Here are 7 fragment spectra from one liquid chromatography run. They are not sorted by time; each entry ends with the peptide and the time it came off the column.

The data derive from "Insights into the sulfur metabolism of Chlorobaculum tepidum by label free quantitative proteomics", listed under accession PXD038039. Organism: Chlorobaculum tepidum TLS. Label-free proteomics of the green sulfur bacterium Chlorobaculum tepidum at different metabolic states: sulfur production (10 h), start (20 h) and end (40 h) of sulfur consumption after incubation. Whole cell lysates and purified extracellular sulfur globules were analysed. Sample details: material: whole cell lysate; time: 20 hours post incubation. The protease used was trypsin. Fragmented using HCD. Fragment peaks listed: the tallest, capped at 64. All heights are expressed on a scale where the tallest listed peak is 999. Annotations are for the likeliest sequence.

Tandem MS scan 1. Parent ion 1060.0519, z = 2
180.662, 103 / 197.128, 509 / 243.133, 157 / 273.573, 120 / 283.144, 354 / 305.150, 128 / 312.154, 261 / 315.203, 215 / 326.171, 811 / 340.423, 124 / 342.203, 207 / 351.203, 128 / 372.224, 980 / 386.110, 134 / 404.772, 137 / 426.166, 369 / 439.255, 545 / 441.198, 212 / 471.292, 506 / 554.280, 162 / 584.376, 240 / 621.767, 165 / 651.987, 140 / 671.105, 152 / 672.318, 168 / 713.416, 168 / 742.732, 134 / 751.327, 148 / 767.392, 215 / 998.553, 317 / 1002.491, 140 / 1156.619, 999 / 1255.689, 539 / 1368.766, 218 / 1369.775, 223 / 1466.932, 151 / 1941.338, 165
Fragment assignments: y3+ +PAK = 315.203; y4+ +G = 372.224; y5+ +V = 471.292; y6+ +I = 584.376; y7+ +E = 713.416; y10+ +GDI = 998.553; y12+ +GT = 1156.619; y13+ +V = 1255.689; y14+ +L = 1368.766; b3+ +YFD = 426.166; b6+ +PVE = 751.327; b9-H2O+ = 1002.491; a2+ = 283.144; internal PV = 197.128; internal EL = 243.133; internal DPV = 312.154; internal PVE = 326.171; internal VEL = 342.203; internal PVEL = 439.255; internal DPVE = 441.198; y14+ 13C = 1369.775
First choice: YFDPVELVGTGDIEIVGPAK - almost certain
Elution time: 170.4 minutes

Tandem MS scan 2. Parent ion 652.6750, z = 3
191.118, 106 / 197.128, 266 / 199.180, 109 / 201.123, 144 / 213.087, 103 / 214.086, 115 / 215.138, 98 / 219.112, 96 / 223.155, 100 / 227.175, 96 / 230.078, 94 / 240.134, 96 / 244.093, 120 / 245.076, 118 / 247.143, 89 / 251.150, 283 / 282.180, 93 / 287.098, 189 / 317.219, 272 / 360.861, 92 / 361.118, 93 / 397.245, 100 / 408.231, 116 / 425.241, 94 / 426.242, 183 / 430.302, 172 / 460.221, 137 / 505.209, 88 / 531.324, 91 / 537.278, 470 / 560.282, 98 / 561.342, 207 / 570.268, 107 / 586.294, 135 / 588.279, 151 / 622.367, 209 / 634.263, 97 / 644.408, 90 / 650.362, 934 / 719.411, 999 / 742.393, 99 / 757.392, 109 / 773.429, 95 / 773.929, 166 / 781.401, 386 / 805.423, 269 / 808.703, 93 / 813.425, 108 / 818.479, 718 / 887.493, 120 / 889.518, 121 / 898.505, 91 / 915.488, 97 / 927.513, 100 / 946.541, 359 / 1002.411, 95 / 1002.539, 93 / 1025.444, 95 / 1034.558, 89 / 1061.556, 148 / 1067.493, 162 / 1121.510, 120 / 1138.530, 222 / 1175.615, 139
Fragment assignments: y3+ +GLK = 317.219; y4+ +L = 430.302; y5+ +M = 561.342; y7+ +SA = 719.411; y8+ +V = 818.479; y9+ +A = 889.518; y10+ +G = 946.541; y11+ +D = 1061.556; y12+ +N = 1175.615; b2+ +HL = 251.150; b6+ = 537.278; b7+ +I = 650.362; b8+ +M = 781.401; b11+ +NDG = 1067.493; b12+ +A = 1138.530; b12-NH3+ = 1121.510; a2+ = 223.155; a7+ = 622.367; internal LT-H2O = 197.128; internal LT = 215.138; internal ND = 230.078; internal DGA = 244.093; internal NDG = 287.098; internal MND = 361.118
First choice: HLTAGGIMNDGAVSAMLGLK - almost certain
Elution time: 162.6 minutes

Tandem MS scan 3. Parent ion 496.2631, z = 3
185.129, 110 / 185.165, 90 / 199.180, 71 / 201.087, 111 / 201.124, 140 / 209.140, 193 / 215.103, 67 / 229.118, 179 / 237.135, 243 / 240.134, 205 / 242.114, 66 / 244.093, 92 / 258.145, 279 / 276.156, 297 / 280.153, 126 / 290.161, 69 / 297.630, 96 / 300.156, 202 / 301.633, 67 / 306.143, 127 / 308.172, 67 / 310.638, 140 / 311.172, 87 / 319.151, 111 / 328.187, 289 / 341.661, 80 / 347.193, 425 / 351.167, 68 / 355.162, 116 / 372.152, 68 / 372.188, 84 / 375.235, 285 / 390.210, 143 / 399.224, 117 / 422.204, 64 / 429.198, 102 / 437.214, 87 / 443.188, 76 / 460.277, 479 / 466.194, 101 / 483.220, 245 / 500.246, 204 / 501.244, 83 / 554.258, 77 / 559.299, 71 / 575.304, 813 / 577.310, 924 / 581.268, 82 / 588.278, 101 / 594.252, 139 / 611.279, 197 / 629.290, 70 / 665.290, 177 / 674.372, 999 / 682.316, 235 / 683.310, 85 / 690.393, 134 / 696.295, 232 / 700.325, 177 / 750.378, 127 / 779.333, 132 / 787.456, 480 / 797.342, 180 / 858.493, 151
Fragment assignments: y2+ +EK = 276.156; y3+ +A = 347.193; y4+ +L = 460.277; y5+ +D = 575.304; y6+ +V = 674.372; y7+ +L = 787.456; y8+ +A = 858.493; b2+ +EK = 258.145; b5+ +DQQ = 629.290; b6+ +A = 700.325; b2-H2O+ = 240.134; b3-H2O+ = 355.162; b4-H2O+ = 483.220; b4-H2O++ = 242.114; b5-H2O+ = 611.279; b5-H2O++ = 306.143; b6-H2O+ = 682.316; b6-H2O++ = 341.661; internal AL = 185.129; internal AE = 201.087; internal DL-CO = 201.124; internal VD = 215.103; internal DL = 229.118; internal DQ = 244.093; internal DLA = 300.156; internal LVD = 328.187; internal DQQ = 372.152; internal KDQ = 372.188; internal ALVD = 399.224; internal DLAE = 429.198; internal DQQA = 443.188; internal KDQQ = 500.246
First choice: EKDQQALVDLAEK - almost certain
Elution time: 83.0 minutes

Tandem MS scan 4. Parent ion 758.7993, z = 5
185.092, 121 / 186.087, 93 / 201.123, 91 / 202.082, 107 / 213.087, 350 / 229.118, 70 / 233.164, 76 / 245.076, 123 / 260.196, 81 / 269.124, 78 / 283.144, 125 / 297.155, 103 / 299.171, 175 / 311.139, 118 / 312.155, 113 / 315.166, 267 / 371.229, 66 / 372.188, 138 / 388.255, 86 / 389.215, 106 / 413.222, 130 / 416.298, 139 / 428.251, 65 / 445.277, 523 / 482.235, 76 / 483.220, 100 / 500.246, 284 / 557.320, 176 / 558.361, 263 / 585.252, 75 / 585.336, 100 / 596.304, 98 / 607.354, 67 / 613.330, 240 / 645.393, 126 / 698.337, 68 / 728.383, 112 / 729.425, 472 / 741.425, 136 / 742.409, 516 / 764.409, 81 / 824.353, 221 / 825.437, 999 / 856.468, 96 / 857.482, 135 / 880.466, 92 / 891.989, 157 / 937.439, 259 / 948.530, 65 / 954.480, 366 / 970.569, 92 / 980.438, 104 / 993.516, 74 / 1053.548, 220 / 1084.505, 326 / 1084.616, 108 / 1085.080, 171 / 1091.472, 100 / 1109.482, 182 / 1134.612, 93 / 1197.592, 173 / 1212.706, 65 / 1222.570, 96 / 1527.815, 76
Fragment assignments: y3+ +KIR = 416.298; y6+ +PTD = 729.425; y7+ +Q = 857.482; y8+ +L = 970.569; y9+ +N = 1084.616; y10+ +K = 1212.706; y13+ +EAD = 1527.815; y13++ = 764.409; y15++ +AI = 856.468; y16++ +A = 891.989; y17++ +I = 948.530; y20++ +GSE = 1085.080; y21++ +V = 1134.612; b2+ +LS = 201.123; b7+ = 824.353; b8+ +L = 937.439; b9+ +F = 1084.505; b10+ +L = 1197.592; b29+++ = 1053.548; internal PDV = 312.155; internal ADK = 315.166; internal PDVGSE = 585.252
First choice: LSHQDQDLFLLPDVGSEIAAIEADKNLQPTDKIR - almost certain
Probably mixed in: M[Oxidation]LGFEGTIDELVEPGNPVWR [z=3] - y4+ = 557.320; y6+ = 728.383; y7+ = 825.437; y8+ = 954.480; b9+ = 980.438; b10+ = 1109.482; b11+ = 1222.570
Elution time: 173.7 minutes

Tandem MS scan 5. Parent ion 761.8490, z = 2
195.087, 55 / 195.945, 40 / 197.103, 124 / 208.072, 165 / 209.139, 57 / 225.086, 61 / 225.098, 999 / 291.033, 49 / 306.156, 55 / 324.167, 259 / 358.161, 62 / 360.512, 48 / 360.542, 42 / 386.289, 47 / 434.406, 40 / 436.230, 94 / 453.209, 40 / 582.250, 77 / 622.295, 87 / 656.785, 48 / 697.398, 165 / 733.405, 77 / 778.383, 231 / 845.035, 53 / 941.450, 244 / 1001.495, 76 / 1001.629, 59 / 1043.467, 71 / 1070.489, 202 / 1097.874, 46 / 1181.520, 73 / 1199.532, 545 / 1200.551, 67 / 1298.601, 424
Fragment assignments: y3+ +FNR = 436.230; y5+ +GE = 622.295; y7+ +GV = 778.383; y8+ +Y = 941.450; y9+ +E = 1070.489; y10+ +E = 1199.532; y11+ +V = 1298.601; b2+ +SH = 225.098; b3+ +V = 324.167; b4+ +E = 453.209; b5+ +E = 582.250; y10-H2O+ = 1181.520; b3-H2O+ = 306.156; a2+ = 197.103; internal VEE = 358.161
First choice: SHVEEYGVGEFNR - almost certain
Elution time: 76.0 minutes

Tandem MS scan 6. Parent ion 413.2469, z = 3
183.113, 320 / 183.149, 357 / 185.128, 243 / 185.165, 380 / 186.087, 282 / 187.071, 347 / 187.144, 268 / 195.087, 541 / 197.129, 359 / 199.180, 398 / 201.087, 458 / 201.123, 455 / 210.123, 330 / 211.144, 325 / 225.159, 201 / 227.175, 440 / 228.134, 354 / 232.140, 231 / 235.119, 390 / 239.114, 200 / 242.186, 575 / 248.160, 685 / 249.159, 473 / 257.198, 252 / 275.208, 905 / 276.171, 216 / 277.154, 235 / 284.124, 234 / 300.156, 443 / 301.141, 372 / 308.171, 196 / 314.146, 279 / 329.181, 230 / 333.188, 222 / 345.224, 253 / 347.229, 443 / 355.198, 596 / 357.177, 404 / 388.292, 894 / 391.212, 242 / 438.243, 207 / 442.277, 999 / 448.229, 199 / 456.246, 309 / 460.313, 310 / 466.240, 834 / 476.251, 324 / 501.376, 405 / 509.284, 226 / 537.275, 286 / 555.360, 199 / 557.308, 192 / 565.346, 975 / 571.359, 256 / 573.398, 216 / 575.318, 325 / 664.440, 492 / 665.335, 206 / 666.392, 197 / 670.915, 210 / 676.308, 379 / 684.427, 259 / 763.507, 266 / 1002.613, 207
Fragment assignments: y2+ +TK = 248.160; y3+ +V = 347.229; y4+ +L = 460.313; y5+ +L = 573.398; b2+ +HG = 195.087; b3+ +I = 308.171; b5+ +TG = 466.240; b6+ +A = 537.275; b7+ +Q = 665.335; y6-NH3+ = 684.427; b4-H2O+ = 391.212; b5-H2O+ = 448.229; a5+ = 438.243; a6+ = 509.284
First choice: HGITGAQLLVTK - almost certain
Probably mixed in: FKAEVYILKK [z=3] - y2+ = 275.208; b2+ = 276.171; y3+ = 388.292; b4+ = 476.251; y4+ = 501.376; b5+ = 575.318; y5+ = 664.440; y6+ = 763.507
Elution time: 97.4 minutes

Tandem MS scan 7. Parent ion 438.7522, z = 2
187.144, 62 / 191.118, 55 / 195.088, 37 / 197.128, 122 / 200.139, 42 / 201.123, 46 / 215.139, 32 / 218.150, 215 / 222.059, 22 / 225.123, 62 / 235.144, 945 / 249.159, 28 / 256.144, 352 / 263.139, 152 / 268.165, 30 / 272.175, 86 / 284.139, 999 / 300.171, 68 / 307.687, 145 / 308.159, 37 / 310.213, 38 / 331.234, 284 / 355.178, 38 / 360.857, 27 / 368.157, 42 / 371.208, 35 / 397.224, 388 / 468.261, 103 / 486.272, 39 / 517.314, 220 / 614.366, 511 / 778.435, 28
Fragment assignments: y2+ +AK = 218.150; y3+ +I = 331.234; y4+ +W = 517.314; y5+ +P = 614.366; y5++ = 307.687; b2+ +VY = 263.139; y2-H2O+ = 200.139; y2-NH3+ = 201.123; a2+ = 235.144; internal PW-CO = 256.144; internal WI-CO = 272.175; internal PW = 284.139; internal WI = 300.171; internal WIA = 371.208; internal PWI = 397.224; internal PWIA = 468.261
First choice: VYPWIAK - almost certain
Elution time: 96.2 minutes